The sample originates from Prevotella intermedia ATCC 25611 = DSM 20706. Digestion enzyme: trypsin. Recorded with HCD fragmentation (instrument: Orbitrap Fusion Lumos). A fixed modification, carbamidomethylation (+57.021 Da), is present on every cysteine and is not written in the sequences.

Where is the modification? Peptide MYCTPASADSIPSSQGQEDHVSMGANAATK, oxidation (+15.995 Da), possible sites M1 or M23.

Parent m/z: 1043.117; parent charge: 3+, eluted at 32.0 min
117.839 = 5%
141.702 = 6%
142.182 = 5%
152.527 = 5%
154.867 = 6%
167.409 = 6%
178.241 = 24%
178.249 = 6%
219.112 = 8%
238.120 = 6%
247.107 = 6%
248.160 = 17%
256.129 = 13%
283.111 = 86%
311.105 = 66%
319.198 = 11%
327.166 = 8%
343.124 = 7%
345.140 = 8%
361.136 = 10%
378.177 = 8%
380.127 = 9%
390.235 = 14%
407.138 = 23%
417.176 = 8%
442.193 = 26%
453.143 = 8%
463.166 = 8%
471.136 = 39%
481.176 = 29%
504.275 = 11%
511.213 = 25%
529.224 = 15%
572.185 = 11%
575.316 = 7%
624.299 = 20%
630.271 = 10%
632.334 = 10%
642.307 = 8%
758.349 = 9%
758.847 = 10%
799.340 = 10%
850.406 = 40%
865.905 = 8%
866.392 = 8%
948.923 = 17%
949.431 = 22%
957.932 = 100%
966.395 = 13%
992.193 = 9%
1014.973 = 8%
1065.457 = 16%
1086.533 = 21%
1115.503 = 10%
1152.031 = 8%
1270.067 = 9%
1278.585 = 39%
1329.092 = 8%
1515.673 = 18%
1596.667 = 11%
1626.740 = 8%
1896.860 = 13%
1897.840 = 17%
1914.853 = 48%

M(ox)YCTPASADSIPSSQGQEDHVSMGANAATK, modified at M1. On the basis of b2 at 311.105, y19++ at 957.932 and y19 at 1914.853, the site that fits is M1, not M23.

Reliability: 0.99
Fragment matches: 238.12 (int(PAS-H2O)), 247.11 (b2-CH4SO), 248.16 (y2), 256.13 (int(PAS)), 283.11 (a2), 311.11 (b2), 319.20 (y3), 327.17 (int(PASA)), 345.14 (int(ASAD)), 361.14 (int(SADS)), 390.24 (y4), 407.14 (b3-CH4SO), 442.19 (int(PASAD)), 471.14 (b3), 504.28 (y5), 529.22 (int(PASADS)), 572.19 (b4), 575.32 (y6), 632.33 (y7), 758.35 (y15++), 758.85 (y15++ 13C), 850.41 (y9), 948.92 (y19-H2O++), 949.43 (y19-H2O++ 13C), 957.93 (y19++), 1086.53 (y11), 1115.50 (y22++), 1270.07 (y26-NH3++), 1278.59 (y26++), 1515.67 (y15), 1896.86 (y19-H2O), 1897.84 (y19-NH3), 1914.85 (y19)